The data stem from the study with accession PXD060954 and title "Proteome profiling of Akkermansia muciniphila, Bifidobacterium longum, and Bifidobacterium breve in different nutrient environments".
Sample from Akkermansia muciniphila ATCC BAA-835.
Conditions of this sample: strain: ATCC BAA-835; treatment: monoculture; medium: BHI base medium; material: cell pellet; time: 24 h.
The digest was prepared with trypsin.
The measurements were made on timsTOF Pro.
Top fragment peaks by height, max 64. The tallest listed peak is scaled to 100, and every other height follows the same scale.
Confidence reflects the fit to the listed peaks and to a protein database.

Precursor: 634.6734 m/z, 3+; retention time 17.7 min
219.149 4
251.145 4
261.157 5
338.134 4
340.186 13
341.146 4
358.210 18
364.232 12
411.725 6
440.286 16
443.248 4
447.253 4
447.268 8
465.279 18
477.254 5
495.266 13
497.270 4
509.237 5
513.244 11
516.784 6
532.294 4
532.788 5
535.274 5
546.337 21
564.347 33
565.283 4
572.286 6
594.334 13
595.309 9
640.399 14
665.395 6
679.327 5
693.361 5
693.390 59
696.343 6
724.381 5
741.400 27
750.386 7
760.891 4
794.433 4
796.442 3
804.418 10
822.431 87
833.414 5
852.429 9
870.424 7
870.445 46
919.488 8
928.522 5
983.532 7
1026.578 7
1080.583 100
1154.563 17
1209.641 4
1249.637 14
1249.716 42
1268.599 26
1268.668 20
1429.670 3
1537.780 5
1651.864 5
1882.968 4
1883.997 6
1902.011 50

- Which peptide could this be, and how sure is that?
  - HIITVEEPIEFVHPNK, near certain, 99%

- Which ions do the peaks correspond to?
  b2 at 251.145 | y2 at 261.157 | int(EPI) at 340.186 | y3 at 358.210 | b3 at 364.232 | b7++ at 411.725 | int(ITVE) at 443.248 | b4-H2O at 447.268 | b4 at 465.279 | y4-H2O at 477.254 | y4 at 495.266 | int(EFVH) at 513.244 | b9++ at 516.784 | b5-H2O at 546.337 | b5 at 564.347 | y5 at 594.334 | a6 at 665.395 | b6 at 693.390 | y6-NH3 at 724.381 | y6 at 741.400 | y13-H2O++ at 760.891 | b7-H2O at 804.418 | b7 at 822.431 | y7-H2O at 852.429 | y7 at 870.445 | b8 at 919.488 | y8 at 983.532 | y9 at 1080.583 | y10 at 1209.641 | y14 at 1651.864 | parent at 1902.011

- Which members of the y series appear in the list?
  y2, y3, y4, y5, y6, y7, y8, y9, y10 and y14.

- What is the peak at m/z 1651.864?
  m/z 1651.864 is y14: the last 14 residues (ITVEEPIEFVHPNK), charge 1+.